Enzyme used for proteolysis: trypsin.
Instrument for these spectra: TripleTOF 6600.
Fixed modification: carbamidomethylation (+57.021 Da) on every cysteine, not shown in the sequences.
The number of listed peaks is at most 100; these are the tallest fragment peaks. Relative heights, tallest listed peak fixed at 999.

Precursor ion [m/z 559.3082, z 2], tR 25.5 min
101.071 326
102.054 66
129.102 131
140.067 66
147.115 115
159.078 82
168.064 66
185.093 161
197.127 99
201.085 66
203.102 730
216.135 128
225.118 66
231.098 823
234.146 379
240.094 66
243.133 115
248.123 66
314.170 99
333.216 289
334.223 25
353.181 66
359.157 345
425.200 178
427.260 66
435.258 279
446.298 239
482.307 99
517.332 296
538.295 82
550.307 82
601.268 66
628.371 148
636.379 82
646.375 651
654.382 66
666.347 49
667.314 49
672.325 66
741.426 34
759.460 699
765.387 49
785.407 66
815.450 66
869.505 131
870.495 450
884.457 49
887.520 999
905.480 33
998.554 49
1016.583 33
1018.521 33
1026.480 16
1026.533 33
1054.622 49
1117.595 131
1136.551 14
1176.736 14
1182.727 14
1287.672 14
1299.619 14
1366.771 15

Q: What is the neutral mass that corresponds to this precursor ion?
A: Subtract 1.00728 from the m/z and multiply the result by 2: 1116.602 Da.

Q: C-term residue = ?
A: Residue: lysine (K).

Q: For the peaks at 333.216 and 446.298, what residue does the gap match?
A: The match is leucine or isoleucine (L/I): gap 113.082, residue mass 113.084.

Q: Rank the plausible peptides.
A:
#1 TEQLEALVSK [99%]

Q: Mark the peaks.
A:
- 147.115: y1
- 234.146: y2
- 333.216: y3
- 446.298: y4
- 517.332: y5
- 646.375: y6
- 759.460: y7
- 887.520: y8
- 231.098: b2
- 359.157: b3
- 672.325: b6
- 785.407: b7
- 884.457: b8
- 129.102: y1-H2O
- 216.135: y2-H2O
- 628.371: y6-H2O
- 869.505: y8-H2O
- 870.495: y8-NH3
- 435.258: y8-H2O²⁺
- 998.554: y9-H2O
- 203.102: a2
- 550.307: parent-H2O²⁺
- 243.133: int LE
- 314.170: int LEA
- 427.260: int LEAL
- 101.071: Q immonium
- 102.054: E immonium

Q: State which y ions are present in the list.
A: y1, y2, y3, y4, y5, y6, y7 and y8.

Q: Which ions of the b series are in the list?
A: b2, b3, b6, b7 and b8.